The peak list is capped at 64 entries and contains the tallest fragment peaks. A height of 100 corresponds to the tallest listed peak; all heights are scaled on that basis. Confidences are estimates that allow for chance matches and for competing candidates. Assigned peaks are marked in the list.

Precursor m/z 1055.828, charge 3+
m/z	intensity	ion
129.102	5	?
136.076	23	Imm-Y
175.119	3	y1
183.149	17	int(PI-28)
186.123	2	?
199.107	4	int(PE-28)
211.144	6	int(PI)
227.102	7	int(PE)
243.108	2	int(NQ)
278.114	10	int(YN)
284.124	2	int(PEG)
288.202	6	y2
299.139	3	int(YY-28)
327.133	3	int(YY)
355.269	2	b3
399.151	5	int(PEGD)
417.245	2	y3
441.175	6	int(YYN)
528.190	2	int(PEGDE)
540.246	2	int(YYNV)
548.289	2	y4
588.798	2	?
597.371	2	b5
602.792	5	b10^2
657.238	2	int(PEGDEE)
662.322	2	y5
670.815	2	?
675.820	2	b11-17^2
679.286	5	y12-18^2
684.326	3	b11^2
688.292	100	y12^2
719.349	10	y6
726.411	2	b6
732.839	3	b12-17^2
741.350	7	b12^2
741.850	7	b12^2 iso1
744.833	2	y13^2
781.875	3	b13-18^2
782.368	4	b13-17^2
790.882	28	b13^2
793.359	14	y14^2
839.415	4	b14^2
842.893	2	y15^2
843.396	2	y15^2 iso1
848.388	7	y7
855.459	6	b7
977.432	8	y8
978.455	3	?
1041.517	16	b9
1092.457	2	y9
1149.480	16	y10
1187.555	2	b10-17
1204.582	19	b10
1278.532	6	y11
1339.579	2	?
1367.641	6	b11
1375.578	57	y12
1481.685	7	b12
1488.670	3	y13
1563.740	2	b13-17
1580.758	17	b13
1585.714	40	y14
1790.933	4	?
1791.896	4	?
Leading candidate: KLLNQEEGEYYNVPIPEGDEEGNMELR
Assignment confidence: 0.99
Mods: none | Theoretical neutral mass: 3164.4608 Da | Taxon: Homo sapiens | Observed mass: 3164.462 Da

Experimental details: Source species: Homo sapiens. MS/MS fragmentation: HCD.